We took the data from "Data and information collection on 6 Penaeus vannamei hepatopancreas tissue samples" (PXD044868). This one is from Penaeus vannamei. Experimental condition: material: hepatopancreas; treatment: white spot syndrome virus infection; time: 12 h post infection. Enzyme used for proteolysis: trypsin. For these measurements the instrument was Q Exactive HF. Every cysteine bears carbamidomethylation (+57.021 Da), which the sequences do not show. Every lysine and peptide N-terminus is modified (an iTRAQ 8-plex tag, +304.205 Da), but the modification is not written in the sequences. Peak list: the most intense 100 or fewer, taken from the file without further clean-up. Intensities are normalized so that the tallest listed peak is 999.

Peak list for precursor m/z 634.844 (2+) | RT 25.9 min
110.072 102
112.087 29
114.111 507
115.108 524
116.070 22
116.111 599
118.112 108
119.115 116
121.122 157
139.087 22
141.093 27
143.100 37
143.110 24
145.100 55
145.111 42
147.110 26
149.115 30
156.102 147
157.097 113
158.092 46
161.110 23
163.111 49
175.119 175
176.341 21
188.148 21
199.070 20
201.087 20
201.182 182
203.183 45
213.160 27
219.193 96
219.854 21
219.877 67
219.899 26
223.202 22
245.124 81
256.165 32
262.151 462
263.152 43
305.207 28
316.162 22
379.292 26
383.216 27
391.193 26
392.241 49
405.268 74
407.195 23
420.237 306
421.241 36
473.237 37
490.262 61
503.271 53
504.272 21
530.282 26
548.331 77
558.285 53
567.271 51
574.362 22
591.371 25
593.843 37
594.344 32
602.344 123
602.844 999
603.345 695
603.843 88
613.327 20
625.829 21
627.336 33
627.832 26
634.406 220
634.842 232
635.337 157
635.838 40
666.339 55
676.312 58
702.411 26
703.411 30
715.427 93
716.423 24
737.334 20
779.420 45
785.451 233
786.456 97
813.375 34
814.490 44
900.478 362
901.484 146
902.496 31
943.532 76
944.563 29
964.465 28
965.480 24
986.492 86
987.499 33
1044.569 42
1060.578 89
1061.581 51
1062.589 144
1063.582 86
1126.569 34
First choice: DM(+15.99)VIVESR
Probability correct: 99%
Elemental formula: C46[13C]7H93N14[15N]O18S | Calculated monoisotopic mass: 1267.6749 Da | Intensity explained: 63% | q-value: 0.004 | Neutral mass: 1267.673 Da
Explained peaks: 112.087 immonium R-17, 114.111 reporter, 115.108 reporter, 116.111 reporter, 118.112 reporter, 119.115 reporter, 121.122 reporter, 158.092 y1-17, 175.119 y1, 245.124 y2-17, 262.151 y2, 263.152 y2 isotope, 391.193 y3, 392.241 a1, 420.237 b1, 421.241 b1 isotope, 473.237 y4-17, 490.262 y4, 503.271 b2-64, 504.272 b2-64 isotope, 567.271 b2, 602.344 b3-64, 602.844 precursor-64^2, 603.345 precursor-64^2 isotope, 603.843 precursor-64^2 2nd isotope, 625.829 precursor-18^2, 634.842 precursor^2, 666.339 b3, 702.411 y6, 715.427 b4-64, 779.420 b4, 785.451 y7-64, 786.456 y7-64 isotope, 814.490 b5-64, 943.532 b6-64